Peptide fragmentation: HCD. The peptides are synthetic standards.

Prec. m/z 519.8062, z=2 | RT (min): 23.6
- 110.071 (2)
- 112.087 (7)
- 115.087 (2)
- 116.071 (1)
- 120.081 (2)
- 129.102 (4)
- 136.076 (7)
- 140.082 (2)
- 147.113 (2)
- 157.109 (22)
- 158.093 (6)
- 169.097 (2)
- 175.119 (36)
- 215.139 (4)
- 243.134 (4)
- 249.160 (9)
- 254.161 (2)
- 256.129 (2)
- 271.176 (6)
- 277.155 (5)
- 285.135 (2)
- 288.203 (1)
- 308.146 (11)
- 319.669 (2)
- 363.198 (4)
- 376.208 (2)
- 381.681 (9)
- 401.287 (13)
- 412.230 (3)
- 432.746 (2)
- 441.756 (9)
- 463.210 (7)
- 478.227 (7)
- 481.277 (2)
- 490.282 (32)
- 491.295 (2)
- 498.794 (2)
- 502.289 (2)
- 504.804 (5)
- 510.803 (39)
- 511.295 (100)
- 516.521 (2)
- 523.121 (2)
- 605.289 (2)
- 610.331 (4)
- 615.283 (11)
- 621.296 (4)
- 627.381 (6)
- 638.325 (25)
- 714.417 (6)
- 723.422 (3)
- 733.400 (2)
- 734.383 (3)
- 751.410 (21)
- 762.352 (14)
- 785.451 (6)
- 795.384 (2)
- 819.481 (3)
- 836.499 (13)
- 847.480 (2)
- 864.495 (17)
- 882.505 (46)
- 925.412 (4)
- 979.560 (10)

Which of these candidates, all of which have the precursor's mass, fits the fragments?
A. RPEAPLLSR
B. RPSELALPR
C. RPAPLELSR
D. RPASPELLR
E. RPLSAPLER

RPASPELLR, candidate D.

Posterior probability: 99%
Fragment ions: 511.30 p-NH3²⁺, 882.51 y8, 510.80 p-H2O²⁺, 175.12 y1, 638.33 b6, 157.11 y1-H2O, 751.41 b7, 864.50 b8, 836.50 a8, 401.29 y3, 441.76 y8²⁺, 112.09 immonium R-NH3, 785.45 y7, 158.09 y1-NH3, 627.38 y5, 271.18 y2-NH3, 714.42 y6, 243.13 internal EL, 610.33 a6, 215.14 internal EL-CO, 621.30 b6-NH3, 412.23 b4, 734.38 b7-NH3, 432.75 b8²⁺, 376.21 b7²⁺, 169.10 internal PA, 254.16 b2, 733.40 b7-H2O, 319.67 b6²⁺, 256.13 internal PAS, 288.20 y2